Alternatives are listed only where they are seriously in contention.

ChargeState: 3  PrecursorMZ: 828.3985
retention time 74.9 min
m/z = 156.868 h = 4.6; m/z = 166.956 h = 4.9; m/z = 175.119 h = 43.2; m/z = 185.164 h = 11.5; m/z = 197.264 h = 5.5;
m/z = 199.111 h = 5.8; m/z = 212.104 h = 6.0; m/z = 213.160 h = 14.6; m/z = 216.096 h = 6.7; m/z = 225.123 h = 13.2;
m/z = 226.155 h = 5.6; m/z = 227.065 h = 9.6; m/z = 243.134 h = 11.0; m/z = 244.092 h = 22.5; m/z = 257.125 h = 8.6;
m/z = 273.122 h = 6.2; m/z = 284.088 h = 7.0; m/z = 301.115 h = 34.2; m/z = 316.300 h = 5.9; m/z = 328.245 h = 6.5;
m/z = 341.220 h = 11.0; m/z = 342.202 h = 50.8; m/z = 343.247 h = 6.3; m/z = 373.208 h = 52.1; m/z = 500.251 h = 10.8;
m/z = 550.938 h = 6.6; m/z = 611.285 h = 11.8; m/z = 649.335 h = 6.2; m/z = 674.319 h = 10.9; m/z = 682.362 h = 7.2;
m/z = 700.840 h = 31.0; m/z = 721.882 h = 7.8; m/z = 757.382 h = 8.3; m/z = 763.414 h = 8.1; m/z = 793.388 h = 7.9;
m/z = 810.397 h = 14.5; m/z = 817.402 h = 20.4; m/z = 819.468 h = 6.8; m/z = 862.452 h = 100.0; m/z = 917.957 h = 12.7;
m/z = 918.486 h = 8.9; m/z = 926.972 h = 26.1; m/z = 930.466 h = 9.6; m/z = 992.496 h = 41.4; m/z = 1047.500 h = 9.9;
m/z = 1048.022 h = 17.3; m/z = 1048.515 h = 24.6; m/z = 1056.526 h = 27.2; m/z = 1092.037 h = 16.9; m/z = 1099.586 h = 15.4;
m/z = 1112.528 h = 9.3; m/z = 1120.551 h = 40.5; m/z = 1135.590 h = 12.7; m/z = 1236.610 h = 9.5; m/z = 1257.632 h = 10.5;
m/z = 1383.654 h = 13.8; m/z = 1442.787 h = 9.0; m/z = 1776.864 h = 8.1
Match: DQGAQMEPLLPTRNDEEAVVDR
Reliability: 90%
Not ruled out: none
Chemical formula: C102H167N31O39S
Error: -0.9 ppm
Intensity explained: 51%
Protein match: Sodium-driven chloride bicarbonate exchanger (SLC4A10, Q6U841)
Organism: Homo sapiens
Order not shown by the fragments: D1-Q2, P8-L9, P11-D15, E16-D21
Fragment ions: 175.12 [y1] | 817.40 [y7] | 700.84 [y12++] | 757.38 [y13++] | 862.45 [y15++] | 926.97 [y16++] | 992.50 [y17++] | 1056.53 [y18++] | 1092.04 [y19++] | 1120.55 [y20++] | 244.09 [b2] | 301.12 [b3] | 1383.65 [y12-NH3] | 917.96 [y16-H2O++] | 227.07 [b2-NH3] | 284.09 [b3-NH3] | 216.10 [a2] | 273.12 [a3] | 257.13 [internal QGA]

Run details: The sample was taken from Homo sapiens. The sample: material: retinal pigment epithelium, organelle-enriched fraction; clinical group: no AMD (Minnesota Grading System stage 1). Digest: trypsin. Data acquired on Orbitrap Fusion Lumos.